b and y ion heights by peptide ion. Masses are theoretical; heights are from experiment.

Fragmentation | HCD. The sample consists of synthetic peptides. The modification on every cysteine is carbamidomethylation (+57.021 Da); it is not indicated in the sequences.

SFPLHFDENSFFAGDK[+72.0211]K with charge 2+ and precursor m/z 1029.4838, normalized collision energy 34
147.113 28 y1
235.108 15 b2
332.160 16 b3
347.229 100 y2
519.277 27 y4
582.303 10 b5
590.314 20 y5
737.383 11 y6
1476.664 9 y12

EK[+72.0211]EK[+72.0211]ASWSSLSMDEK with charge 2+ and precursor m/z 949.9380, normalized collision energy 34
147.113 14 y1
276.155 33 y2
330.166 85 b2
391.182 30 y3
459.209 22 b3
522.223 33 y4
609.255 70 y5
659.325 8 b4
722.339 24 y6
809.371 41 y7
896.403 81 y8
1082.482 50 y9
1169.514 100 y10
1240.551 79 y11
1377.653 5 b11
1440.667 25 y12
1569.710 21 y13

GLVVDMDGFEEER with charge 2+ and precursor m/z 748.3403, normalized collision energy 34
171.113 76 b2
175.119 44 y1
270.181 59 b3
304.162 17 y2
369.250 4 b4
433.204 7 y3
484.277 3 b5
562.247 10 y4
709.315 11 y5
766.337 77 y6
881.364 38 y7
1012.404 53 y8
1127.431 100 y9
1226.499 69 y10
1325.568 8 y11

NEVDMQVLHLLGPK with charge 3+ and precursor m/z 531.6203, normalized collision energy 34
147.113 23 y1
244.093 26 b2
244.166 10 y2
301.187 100 y3
332.711 9 y6++
343.161 7 b3
414.271 18 y4
438.787 7 y8++
527.355 20 y5
568.336 20 y10++
625.850 23 y11++
664.414 40 y6
675.384 9 y12++
777.498 59 y7
876.567 40 y8
1004.625 17 y9
1135.666 6 y10

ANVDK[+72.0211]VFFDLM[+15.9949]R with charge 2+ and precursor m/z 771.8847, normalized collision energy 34
175.119 24 y1
186.087 100 b2
285.156 18 b3
322.154 6 y2
400.183 17 b4
435.238 26 y3
550.265 21 y4
572.297 2 y8++
600.299 21 b5
611.311 2 b10++
697.334 37 y5
699.367 7 b6
844.402 91 y6
846.436 2 b7
943.471 51 y7
1143.587 15 y8
1258.614 29 y9
1357.682 6 y10

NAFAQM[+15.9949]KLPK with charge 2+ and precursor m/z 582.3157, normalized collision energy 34
147.113 1 y1
186.087 81 b2
333.156 100 b3
532.251 1 b5
831.476 87 y7
978.544 25 y8
1049.581 10 y9